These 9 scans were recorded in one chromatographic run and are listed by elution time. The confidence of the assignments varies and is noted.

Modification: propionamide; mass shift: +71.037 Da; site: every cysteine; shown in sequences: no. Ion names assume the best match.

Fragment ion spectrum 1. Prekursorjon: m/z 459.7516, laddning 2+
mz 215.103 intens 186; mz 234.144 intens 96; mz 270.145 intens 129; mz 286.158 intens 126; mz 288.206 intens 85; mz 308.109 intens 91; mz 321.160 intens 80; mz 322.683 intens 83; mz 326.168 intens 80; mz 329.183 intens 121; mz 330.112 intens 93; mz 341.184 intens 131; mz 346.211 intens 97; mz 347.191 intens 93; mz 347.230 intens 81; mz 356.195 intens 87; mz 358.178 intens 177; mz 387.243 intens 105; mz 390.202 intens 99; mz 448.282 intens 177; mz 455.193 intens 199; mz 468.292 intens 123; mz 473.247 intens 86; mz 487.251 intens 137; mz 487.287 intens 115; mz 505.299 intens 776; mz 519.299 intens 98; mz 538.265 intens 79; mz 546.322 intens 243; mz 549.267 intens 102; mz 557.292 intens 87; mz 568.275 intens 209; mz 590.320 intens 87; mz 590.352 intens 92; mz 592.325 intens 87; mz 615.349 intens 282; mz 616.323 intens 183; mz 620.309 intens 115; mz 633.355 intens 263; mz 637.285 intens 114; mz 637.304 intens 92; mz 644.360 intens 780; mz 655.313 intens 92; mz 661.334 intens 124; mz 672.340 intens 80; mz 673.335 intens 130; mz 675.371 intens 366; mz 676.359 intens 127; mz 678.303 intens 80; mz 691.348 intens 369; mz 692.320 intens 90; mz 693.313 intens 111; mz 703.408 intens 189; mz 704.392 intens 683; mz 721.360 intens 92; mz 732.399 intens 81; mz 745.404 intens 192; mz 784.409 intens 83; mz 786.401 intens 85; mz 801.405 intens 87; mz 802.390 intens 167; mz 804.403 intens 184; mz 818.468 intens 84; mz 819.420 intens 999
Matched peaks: y2 +SK (234.144) | y3 +L (347.230) | y4 +T (448.282) | y5 +G (505.299) | y6 +Q (633.355) | y7 +A (704.392) | y8 +D (819.420) | b2 +VD (215.103) | y5-H2O (487.287) | y6-H2O (615.349) | y6-NH3 (616.323) | y8-H2O (801.405) | y8-NH3 (802.390)
Putative peptide: VDAQGTLSK (prob. 0.99)
Molecular formula: C38H67N11O15 | Calculated mass: 917.4818 Da | Error: +7.4 ppm | Bonds covered: 7 of 8 | Measured neutral mass: 917.489 Da

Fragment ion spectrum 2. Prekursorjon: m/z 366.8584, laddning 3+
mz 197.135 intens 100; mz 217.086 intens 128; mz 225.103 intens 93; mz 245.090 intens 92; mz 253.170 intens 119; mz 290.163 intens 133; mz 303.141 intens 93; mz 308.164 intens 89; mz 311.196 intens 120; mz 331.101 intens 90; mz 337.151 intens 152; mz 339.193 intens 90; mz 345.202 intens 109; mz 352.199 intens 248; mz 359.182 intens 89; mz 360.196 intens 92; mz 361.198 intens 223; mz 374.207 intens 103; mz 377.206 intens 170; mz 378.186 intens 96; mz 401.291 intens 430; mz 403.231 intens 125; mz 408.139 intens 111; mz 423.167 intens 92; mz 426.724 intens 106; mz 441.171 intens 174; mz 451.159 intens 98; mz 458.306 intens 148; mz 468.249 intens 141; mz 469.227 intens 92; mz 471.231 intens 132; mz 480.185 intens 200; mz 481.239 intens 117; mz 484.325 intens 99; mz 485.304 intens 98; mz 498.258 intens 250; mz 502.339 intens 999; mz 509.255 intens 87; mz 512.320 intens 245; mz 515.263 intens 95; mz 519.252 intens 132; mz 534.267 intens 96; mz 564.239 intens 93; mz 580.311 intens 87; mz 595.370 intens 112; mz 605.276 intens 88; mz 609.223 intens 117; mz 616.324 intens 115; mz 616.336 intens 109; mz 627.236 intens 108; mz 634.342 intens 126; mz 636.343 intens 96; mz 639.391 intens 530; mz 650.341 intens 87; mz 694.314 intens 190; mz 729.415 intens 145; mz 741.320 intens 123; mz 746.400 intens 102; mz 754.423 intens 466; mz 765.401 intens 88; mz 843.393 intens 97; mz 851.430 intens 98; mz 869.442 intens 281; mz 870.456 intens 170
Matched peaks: nothing assigned
Putative peptide: no confident match
Measured neutral mass: 1097.553 Da

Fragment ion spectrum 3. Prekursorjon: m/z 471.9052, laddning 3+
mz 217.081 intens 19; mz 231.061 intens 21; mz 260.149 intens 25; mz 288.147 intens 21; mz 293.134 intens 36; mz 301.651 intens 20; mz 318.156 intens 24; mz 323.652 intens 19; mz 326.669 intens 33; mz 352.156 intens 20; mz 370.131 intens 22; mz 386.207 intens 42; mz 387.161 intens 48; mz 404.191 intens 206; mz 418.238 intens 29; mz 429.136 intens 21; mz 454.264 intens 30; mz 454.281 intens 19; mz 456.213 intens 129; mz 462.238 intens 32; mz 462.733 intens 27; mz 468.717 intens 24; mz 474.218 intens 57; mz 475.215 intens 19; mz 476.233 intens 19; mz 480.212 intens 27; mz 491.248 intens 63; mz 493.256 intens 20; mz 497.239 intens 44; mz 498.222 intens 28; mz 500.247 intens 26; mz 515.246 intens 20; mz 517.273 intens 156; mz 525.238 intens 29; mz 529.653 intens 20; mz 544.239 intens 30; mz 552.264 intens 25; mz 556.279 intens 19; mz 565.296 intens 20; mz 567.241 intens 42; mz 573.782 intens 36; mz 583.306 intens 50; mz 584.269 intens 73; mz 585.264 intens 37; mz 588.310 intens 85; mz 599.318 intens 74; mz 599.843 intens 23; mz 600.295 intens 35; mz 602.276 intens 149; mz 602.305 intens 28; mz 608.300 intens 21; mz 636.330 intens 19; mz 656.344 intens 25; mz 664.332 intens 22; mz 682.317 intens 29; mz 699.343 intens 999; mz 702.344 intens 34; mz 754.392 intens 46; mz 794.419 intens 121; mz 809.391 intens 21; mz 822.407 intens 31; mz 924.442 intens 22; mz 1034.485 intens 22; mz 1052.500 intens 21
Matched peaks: y3 +NDR (404.191) | y4 +L (517.273) | y5 +A (588.310) | y6 +Q[Ammonia-loss] (699.343) | y10++ (599.318) | b2 +SE (217.081) | b4 +KE (474.218) | b5 +Q (602.276) | y3-NH3 (387.161) | y4-NH3 (500.247) | y6-NH3 (682.317) | y7-H2O (794.419) | y8-NH3++ (462.238) | y9-NH3 (1052.500) | b4-H2O (456.213) | b5-H2O (584.269) | b5-NH3++ (293.134) | b9-NH3++ (497.239) | int EKEQ (515.246)
Putative peptide: SEKEQLQ[Ammonia-loss]ALNDR (prob. 0.75)
Measured neutral mass: 1412.694 Da

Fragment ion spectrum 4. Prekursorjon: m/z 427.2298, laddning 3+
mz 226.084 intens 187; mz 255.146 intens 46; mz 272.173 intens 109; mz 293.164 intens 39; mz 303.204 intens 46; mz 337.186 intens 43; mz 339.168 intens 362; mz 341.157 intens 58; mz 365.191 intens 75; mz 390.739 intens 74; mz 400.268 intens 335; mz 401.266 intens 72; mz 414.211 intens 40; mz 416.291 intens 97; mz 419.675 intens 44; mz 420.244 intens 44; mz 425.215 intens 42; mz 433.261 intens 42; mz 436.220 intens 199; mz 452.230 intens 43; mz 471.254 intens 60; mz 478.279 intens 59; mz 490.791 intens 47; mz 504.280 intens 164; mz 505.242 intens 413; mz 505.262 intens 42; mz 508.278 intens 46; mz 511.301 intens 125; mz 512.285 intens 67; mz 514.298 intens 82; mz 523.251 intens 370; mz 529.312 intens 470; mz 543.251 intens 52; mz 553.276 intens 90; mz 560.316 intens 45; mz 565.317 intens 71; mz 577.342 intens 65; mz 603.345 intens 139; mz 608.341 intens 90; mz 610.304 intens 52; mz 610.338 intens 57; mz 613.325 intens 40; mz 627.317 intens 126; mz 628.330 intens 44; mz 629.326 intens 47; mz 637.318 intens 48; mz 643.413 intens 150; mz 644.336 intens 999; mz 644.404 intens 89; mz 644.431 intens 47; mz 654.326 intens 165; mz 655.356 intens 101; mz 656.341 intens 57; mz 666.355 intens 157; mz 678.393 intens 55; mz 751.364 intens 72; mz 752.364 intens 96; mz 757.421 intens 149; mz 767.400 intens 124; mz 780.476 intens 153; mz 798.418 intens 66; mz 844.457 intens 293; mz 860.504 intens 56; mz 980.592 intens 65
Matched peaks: y2 +PR (272.173) | y3 +K (400.268) | y4 +E (529.312) | y5 +D (644.336) | y6 +L (757.421) | y7 +S (844.457) | y8++ +P (471.254) | b2 +QD[Dehydrated] (226.084) | b3 +L (339.168) | b4 +P (436.220) | b5 +S (523.251) | b7 +LD (751.364) | b10++ +EKP (553.276) | y2-NH3 (255.146) | y4-H2O (511.301) | y4-NH3 (512.285) | y5-NH3 (627.317) | y7-NH3++ (414.211) | b5-H2O (505.242)
Putative peptide: QD[Dehydrated]LPSLDEKPR (prob. 0.85)
Molecular formula: C55H90N16O19 | Calculated mass: 1278.6568 Da | Error: +8.4 ppm | Bonds covered: 9 of 10 | Measured neutral mass: 1278.668 Da

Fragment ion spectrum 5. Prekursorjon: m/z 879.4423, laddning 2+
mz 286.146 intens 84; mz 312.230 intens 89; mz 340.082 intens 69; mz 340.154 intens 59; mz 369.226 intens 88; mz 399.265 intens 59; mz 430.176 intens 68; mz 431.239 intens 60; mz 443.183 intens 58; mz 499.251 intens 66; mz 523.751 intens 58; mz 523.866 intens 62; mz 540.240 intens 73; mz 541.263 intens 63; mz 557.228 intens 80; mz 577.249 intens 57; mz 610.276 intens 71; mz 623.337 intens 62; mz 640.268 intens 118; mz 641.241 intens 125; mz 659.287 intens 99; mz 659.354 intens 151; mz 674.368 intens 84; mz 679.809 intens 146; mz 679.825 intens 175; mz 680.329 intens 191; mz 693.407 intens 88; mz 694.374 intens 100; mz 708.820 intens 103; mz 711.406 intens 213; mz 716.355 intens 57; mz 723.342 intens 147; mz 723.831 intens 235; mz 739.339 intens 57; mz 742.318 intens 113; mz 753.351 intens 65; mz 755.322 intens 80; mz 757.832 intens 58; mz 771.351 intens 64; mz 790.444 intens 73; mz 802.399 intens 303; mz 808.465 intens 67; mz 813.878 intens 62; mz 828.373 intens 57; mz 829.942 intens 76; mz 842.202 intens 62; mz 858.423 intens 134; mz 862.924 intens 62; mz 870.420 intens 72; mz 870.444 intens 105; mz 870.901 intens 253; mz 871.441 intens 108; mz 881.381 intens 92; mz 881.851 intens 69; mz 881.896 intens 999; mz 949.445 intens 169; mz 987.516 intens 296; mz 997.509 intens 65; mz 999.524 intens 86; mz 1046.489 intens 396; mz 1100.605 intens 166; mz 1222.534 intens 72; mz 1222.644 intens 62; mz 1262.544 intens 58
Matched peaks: y9 (949.445) | y10 +P (1046.489) | y10++ (523.751) | y13++ +PTN (679.825) | y14++ +S (723.342) | b3 +VLV (312.230) | b4 +S (399.265) | b7 +PTN (711.406) | b8 +P (808.465) | b7-NH3 (694.374) | b8-H2O (790.444) | parent-NH3++ (870.444) | y13++ isotope (680.329)
Putative peptide: VLVSPTNPPGATSSCQK selected as M+1 (prob. 0.80)
Measured neutral mass: 1756.870 Da (M+1 peak)

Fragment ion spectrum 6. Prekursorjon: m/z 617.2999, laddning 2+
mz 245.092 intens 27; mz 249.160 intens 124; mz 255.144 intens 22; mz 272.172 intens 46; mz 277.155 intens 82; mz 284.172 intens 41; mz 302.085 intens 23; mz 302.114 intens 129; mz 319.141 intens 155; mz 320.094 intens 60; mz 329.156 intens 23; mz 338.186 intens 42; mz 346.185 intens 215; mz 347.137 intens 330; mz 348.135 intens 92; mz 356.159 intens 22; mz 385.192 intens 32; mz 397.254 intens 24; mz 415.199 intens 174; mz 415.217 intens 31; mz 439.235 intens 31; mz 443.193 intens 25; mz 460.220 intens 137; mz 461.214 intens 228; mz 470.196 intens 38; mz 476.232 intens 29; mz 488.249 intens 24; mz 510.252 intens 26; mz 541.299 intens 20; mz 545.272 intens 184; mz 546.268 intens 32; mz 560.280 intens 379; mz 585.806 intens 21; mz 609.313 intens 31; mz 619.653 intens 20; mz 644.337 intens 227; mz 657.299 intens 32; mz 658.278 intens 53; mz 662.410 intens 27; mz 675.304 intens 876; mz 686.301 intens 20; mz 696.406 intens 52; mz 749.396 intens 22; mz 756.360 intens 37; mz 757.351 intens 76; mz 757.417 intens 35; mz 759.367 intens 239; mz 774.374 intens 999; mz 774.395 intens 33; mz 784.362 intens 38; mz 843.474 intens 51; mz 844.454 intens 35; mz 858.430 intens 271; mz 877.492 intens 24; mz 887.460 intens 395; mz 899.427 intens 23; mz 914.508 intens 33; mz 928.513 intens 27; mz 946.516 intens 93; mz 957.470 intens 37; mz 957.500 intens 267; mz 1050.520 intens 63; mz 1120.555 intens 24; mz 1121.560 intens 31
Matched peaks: y2 +HK (284.172) | y3 +I (397.254) | y6 +N[Deamidated]AL (696.406) | y7 +F (843.474) | y8 +A (914.508) | b3 +DGM[Oxidation] (320.094) | b3-H2O (302.085)
Putative peptide: DGM[Oxidation]AFN[Deamidated]ALIHK (prob. 0.45)
Measured neutral mass: 1232.585 Da

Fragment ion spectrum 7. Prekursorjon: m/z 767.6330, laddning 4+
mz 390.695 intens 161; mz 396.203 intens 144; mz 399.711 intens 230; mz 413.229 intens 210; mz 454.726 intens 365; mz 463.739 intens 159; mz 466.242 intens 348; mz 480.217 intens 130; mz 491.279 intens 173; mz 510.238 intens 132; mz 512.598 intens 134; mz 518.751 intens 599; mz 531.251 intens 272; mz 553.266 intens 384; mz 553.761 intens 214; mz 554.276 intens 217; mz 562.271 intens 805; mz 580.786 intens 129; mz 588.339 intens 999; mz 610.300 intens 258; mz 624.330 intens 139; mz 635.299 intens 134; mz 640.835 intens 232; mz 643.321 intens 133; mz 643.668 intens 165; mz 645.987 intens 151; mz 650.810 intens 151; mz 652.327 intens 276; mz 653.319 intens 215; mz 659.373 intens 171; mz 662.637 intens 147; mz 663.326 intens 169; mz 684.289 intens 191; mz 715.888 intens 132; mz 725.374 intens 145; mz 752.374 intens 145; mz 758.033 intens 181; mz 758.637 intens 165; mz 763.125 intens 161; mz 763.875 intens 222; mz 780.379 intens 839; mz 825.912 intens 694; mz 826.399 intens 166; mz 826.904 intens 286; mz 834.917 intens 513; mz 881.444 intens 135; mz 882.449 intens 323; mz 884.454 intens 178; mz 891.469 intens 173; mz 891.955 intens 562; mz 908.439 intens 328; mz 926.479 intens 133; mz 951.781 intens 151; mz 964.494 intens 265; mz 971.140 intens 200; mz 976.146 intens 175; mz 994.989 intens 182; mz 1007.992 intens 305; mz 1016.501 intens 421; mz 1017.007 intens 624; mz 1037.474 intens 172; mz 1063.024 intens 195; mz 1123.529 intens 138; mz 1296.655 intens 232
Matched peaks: y5 (491.279) | y6 +P (588.339) | y7 +A (659.373) | y14 (1296.655) | y18++ (834.917) | y19++ +L (891.469) | y21++ +SY (1016.501) | b5 (466.242) | b6 +W (652.327) | b7 +Q (780.379) | b7++ (390.695) | b8 +Q (908.439) | b8++ (454.726) | b9++ +Q (518.751) | b10 +S (1123.529) | b10++ (562.271) | y8-NH3 (725.374) | y9-H2O++ (413.229) | y10-H2O (926.479) | y18-H2O++ (825.912) | y18-NH3++ (826.399) | y19-H2O++ (882.449) | y21-NH3++ (1007.992) | b9-NH3++ (510.238) | b10-H2O++ (553.266) | b10-NH3++ (553.761) | a6 (624.330) | parent-H2O++++ (763.125) | y18-NH3++ isotope (826.904) | y21++ isotope (1017.007)
Putative peptide: AAVSHWQQQSYLDSGIHSGATTT[Dehydrated]APSLSGK (prob. 0.10); or AAVSHWQQQSYLDSGIHSGAT[Dehydrated]TTAPSLSGK (prob. 0.10); or AAVSHWQQQSYLDSGIHSGATT[Dehydrated]TAPSLSGK (prob. 0.10); or AAVSHWQQQSYLDSGIHS[Dehydrated]GATTTAPSLSGK (prob. 0.05)
Measured neutral mass: 3066.503 Da

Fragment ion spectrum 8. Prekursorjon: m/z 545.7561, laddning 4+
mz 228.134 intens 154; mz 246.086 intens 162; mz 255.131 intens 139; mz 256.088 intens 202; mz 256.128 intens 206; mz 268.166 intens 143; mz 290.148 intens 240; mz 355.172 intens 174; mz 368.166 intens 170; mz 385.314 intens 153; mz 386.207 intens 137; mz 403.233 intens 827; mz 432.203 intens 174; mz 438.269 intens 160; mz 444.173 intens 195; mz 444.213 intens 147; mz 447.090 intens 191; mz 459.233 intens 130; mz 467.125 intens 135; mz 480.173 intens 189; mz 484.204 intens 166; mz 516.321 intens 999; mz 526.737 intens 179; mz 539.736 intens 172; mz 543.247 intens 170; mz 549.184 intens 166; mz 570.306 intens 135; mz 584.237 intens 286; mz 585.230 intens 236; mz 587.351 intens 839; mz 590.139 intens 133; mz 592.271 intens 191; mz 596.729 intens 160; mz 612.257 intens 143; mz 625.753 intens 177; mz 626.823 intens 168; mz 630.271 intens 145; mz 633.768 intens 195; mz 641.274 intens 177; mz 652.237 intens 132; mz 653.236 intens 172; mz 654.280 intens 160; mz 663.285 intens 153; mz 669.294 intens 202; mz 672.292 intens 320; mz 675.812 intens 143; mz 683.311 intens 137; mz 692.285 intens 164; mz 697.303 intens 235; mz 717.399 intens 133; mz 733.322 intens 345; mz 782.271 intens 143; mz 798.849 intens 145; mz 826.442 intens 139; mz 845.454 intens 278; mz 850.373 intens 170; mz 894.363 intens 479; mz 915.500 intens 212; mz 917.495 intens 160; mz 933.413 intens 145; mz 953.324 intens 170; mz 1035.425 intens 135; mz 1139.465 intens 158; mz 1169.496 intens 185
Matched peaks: y2 +DR (290.148) | y3 +L (403.233) | y4 +L (516.321) | y5 +A (587.351) | y9 (915.500) | y3-NH3 (386.207) | y8-H2O (826.442) | y18-NH3++ (933.413) | int VAG (228.134)
Putative peptide: ALINADELASDVAGAEALLDR plus an iron(III) ion in place of three protons (+52.911 Da), site not determined (prob. 0.40)
Measured neutral mass: 2178.995 Da

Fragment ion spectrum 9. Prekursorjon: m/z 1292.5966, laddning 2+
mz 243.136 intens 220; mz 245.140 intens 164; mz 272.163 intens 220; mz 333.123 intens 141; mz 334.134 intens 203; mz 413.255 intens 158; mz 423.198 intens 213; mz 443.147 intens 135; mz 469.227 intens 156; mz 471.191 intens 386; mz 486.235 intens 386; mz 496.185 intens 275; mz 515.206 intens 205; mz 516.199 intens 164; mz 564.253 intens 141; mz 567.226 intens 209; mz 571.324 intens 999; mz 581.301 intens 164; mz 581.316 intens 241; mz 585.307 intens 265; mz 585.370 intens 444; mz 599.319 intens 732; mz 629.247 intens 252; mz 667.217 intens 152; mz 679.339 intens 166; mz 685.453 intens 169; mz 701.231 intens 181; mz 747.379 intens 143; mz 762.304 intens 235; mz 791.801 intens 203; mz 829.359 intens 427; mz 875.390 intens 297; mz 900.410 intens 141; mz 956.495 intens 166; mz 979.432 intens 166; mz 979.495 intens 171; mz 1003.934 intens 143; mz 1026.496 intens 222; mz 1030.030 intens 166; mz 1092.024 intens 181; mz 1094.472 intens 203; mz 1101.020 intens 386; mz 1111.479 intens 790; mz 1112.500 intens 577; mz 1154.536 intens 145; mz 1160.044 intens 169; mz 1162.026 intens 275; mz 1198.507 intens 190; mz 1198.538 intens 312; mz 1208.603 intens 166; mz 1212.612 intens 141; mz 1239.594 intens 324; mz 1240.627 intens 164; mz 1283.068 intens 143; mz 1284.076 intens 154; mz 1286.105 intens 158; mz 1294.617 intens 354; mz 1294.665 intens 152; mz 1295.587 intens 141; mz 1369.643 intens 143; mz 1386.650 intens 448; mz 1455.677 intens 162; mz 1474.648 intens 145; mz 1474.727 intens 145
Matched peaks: y4 (515.206) | y5 +N (629.247) | y7 +IS (829.359) | y8 +A (900.410) | y11 +PGG (1111.479) | y12 +S (1198.538) | b2 +EI (243.136) | b5 +IGW (599.319) | b13 (1239.594) | b14 +F (1386.650) | y11-NH3 (1094.472) | b5-H2O (581.301) | b15-H2O (1455.677) | a5 (571.324) | parent-NH3++ (1284.076) | int AIS (272.163) | int SNM (333.123) | int SNMY (496.185)
Putative peptide: EIIGWPGGSGDGIFSPGGAISNMYAM (prob. 0.90)
Molecular formula: C115H170N28O36S2 | Calculated mass: 2583.1774 Da | Error: +0.5 ppm | Bonds covered: 9 of 25 | Measured neutral mass: 2583.179 Da

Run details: Species: Homo sapiens. Recorded for this sample: material: cerebral cortex; clinical group: Alzheimer disease; extract: sarkosyl-insoluble fraction. The digest was prepared with trypsin. The spectra were recorded on timsTOF Pro.